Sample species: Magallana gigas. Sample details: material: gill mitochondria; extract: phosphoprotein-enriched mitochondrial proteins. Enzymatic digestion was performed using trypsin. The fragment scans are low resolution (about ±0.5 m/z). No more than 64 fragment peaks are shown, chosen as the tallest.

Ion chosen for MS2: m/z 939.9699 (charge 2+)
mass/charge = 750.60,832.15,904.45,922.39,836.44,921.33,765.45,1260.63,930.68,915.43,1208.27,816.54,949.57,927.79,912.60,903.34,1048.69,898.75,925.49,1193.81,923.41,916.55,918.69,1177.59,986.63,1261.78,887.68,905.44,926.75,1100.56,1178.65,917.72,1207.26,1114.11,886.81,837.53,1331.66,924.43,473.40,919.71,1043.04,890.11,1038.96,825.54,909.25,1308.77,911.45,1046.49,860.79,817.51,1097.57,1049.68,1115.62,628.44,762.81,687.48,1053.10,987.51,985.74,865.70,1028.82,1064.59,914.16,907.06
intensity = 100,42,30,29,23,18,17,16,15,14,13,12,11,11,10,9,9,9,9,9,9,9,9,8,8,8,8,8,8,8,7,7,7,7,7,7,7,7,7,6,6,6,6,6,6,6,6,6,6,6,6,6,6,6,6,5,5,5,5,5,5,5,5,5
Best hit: TGPVSEMEVLAHEAVGPR (probable); TDYPAAC(cam)NAVETILVNK (outside chance)
The fragments do not clearly separate these candidates.
Mods: none
Chemical formula: C80H131N23O27S
Calculated monoisotopic mass: 1877.9305 Da
Observed mass: 1877.925 Da
Ions assigned (best match): y6 628.44; y7 765.45; y8 836.44; y8 iso1 837.53; y9 949.57; y10 1048.69; y10 iso1 1049.68; y11 1177.59; y11 iso1 1178.65; y12 1308.77